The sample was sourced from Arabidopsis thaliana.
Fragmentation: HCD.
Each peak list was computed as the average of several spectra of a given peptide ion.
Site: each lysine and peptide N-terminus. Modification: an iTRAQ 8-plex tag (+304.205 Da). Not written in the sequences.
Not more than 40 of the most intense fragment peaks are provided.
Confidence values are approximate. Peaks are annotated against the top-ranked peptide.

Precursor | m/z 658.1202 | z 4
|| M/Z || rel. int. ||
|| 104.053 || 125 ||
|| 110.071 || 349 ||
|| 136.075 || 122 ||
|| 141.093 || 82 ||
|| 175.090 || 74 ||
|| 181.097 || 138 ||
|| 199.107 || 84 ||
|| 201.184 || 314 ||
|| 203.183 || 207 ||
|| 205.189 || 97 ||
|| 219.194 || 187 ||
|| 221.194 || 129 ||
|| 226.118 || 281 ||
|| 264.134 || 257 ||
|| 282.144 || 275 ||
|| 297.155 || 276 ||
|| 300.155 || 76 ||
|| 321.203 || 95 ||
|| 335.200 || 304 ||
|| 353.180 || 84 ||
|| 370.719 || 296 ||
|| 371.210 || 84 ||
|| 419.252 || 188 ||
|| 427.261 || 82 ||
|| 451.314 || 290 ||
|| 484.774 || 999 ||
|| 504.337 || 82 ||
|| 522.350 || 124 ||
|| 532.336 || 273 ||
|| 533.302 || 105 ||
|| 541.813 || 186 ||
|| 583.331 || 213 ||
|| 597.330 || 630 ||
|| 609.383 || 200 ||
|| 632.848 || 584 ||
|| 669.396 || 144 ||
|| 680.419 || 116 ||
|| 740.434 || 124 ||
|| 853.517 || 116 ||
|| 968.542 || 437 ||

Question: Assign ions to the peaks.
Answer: {"451.31": "y1", "522.35": "y2", "609.38": "y3", "680.42": "y4", "419.25": "b1", "532.34": "b2", "669.40": "b3", "335.20": "b3++", "740.43": "b4", "370.72": "b4++", "853.52": "b5", "427.26": "b5++", "968.54": "b6", "484.77": "b6++", "533.30": "b7++", "597.33": "b8++", "632.85": "b9++", "504.34": "a2", "181.10": "internal PT-H2O", "199.11": "internal PT", "226.12": "internal PQ", "297.16": "internal PQA", "300.16": "internal ALD", "104.05": "Imm-M", "110.07": "Imm-H"}

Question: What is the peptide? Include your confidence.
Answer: NIHALDPQAIPTTAAMASAK (confidence 99%)